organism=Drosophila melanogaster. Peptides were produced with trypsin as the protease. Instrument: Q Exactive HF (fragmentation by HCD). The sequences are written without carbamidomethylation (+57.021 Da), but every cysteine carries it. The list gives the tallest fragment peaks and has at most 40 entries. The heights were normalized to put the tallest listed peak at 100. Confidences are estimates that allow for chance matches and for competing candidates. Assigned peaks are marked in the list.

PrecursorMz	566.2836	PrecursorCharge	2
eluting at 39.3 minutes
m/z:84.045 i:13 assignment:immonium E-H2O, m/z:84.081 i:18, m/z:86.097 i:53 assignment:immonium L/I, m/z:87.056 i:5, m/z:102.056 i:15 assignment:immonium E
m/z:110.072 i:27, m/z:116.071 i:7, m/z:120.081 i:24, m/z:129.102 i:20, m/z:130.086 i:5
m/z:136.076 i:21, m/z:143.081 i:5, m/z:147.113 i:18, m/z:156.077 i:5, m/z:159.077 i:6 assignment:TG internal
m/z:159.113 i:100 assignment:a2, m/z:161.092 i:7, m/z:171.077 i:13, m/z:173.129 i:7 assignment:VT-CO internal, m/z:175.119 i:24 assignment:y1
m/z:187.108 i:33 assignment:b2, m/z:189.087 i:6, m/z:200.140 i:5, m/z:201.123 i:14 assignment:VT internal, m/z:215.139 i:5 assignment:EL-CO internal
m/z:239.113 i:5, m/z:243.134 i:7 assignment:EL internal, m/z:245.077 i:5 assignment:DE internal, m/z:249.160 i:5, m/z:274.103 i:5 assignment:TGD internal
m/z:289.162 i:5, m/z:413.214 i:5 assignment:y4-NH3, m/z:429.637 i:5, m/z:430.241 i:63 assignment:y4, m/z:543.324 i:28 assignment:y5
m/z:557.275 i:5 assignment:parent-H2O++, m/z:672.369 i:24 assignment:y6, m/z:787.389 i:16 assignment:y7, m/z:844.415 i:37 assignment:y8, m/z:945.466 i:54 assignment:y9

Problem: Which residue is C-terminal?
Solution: Arginine, symbol R.

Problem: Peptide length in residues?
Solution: 11 amino acid residues.

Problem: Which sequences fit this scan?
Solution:
1. SVTGDELPSAR 0.99